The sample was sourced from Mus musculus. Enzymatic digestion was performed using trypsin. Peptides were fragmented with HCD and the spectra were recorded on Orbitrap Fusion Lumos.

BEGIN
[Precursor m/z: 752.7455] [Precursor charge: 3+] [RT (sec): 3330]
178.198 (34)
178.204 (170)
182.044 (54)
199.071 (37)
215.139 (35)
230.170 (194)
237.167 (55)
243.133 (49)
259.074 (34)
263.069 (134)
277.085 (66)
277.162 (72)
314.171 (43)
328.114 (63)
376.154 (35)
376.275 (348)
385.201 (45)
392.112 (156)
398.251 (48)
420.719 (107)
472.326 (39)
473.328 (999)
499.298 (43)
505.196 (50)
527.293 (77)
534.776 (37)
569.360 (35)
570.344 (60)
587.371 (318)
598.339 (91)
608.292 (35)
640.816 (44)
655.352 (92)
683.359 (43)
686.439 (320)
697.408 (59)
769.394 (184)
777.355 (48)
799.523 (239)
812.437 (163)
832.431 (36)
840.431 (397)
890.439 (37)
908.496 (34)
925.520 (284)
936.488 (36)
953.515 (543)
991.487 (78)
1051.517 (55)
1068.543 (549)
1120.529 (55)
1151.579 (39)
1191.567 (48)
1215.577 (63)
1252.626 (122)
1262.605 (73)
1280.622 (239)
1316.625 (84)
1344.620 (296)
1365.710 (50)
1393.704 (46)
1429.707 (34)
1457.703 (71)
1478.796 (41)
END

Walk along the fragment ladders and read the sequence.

Taking the precursor at m/z 752.7455 with its charge of 3+, we get a neutral mass of 2255.215 Da.

For the y series, read from the C-terminus and start from water plus a proton (19.018):
y1 376.275: +357.257 = K(+229.16)
y2 473.328: +97.053 = P
y3 587.371: +114.043 = N
y4 686.439: +99.068 = V
y5 799.523: +113.084 = L/I
Subtracting the last y ion from MH+: 1456.70 = a gap of unknown composition

With a proton (1.007) as the starting point, the b ladder from the N-terminus reads:
b(n) 398.251: +397.244 = a gap of unknown composition
b(n) 527.293: +129.042 = E
b(n) 655.352: +128.059 = Q
b(n) 769.394: +114.042 = N
b(n) 840.431: +71.037 = A
b(n) 953.515: +113.084 = L/I
b(n) 1068.543: +115.028 = D
b(n) 1215.577: +147.034 = M(+15.99)
b(n) 1344.620: +129.043 = E
b(n) 1457.703: +113.083 = L/I

These steps get as far as [397.244]EQNALDM[+15.9949]ELLVNPK[+229.1629], leaving the gaps open. L is written for L/I.

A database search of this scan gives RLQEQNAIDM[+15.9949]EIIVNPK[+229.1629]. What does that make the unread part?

- RLQ: calculated 397.244, observed 397.244
The whole peptide comes to 2255.215 Da, against 2255.215 measured.

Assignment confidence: 99%
Peak annotations: 215.139 (int EI-CO) | 230.170 (tag ion) | 237.167 (y2++) | 243.133 (int EI) | 259.074 (int M[+15.9949]E-H2O) | 263.069 (int DM[+15.9949]) | 277.085 (int M[+15.9949]E) | 376.154 (int IDM[+15.9949]) | 376.275 (y1) | 385.201 (b6++) | 392.112 (int DM[+15.9949]E) | 398.251 (b3) | 420.719 (b7++) | 473.328 (y2) | 499.298 (a4) | 505.196 (int IDM[+15.9949]E) | 527.293 (b4) | 534.776 (b9++) | 569.360 (y3-H2O) | 570.344 (y3-NH3) | 587.371 (y3) | 608.292 (b10++) | 655.352 (b5) | 686.439 (y4) | 769.394 (b6) | 799.523 (y5) | 812.437 (a7) | 840.431 (b7) | 925.520 (a8) | 936.488 (b8-NH3) | 953.515 (b8) | 1051.517 (b9-NH3) | 1068.543 (b9) | 1151.579 (b10-CH4SO) | 1215.577 (b10) | 1280.622 (b11-CH4SO) | 1316.625 (a11) | 1344.620 (b11) | 1393.704 (b12-CH4SO) | 1429.707 (a12) | 1457.703 (b12)